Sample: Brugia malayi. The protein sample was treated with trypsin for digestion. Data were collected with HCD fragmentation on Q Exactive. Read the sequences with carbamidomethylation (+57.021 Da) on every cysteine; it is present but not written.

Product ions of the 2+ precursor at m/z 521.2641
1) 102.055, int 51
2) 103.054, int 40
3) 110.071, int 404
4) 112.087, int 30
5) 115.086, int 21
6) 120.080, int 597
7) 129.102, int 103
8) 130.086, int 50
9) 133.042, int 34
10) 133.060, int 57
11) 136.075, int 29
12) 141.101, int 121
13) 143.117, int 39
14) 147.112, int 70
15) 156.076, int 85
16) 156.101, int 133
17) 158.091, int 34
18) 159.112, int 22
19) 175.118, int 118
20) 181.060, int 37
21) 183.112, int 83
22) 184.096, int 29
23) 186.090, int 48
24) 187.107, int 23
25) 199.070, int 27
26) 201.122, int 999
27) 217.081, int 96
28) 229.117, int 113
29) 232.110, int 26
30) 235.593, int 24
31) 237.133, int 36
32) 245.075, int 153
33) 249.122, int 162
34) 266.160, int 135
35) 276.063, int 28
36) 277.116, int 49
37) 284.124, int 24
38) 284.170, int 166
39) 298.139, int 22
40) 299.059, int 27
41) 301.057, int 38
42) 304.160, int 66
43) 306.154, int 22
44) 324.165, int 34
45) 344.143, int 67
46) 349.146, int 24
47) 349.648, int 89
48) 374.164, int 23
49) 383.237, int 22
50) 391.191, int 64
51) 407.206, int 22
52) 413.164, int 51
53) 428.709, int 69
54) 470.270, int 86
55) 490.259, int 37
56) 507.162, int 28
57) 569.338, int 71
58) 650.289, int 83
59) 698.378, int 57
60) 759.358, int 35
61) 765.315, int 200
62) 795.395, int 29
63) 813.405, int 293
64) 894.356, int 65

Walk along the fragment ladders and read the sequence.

With m/z 521.2641 and charge 2+, the precursor has a neutral mass of 1040.514 Da.

y ions, from the C-terminus, starting at water plus a proton (19.018):
y1 147.112: +128.094 = K
y2 284.170: +137.058 = H
y3 383.237: +99.067 = V
y4 470.270: +87.033 = S
y5 569.338: +99.068 = V
y6 698.378: +129.040 = E
y7 813.405: +115.027 = D
MH+ - last y ion: 228.12 = a gap that could be D + L/I, or E + V

Beginning at a proton (1.007), read the b ions from the N-terminus:
b2 229.117: +228.110 = a gap that could be D + L/I, or E + V, or M + P
b3 344.143: +115.026 = D

The steps fix <228.110>DEVSVHK, where a mass stands for residues that they leave open.

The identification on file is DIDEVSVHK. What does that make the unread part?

DI weighs 228.111, for the gap of 228.110.
Its calculated mass is 1040.514 Da, and the precursor gives 1040.514.

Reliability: 99%
What each peak is: [(102.06, "imm. E"), (110.07, "imm. H"), (129.10, "y1-H2O"), (130.09, "y1-NH3"), (147.11, "y1"), (159.11, "internal VS-CO"), (187.11, "internal VS"), (201.12, "a2"), (217.08, "internal DE-CO"), (229.12, "b2"), (237.13, "internal VH"), (245.08, "internal DE"), (266.16, "y2-H2O"), (284.17, "y2"), (306.15, "internal SVH-H2O"), (324.17, "internal SVH"), (344.14, "b3"), (383.24, "y3"), (407.21, "y7²⁺"), (470.27, "y4"), (569.34, "y5"), (698.38, "y6"), (795.40, "y7-H2O"), (813.41, "y7")]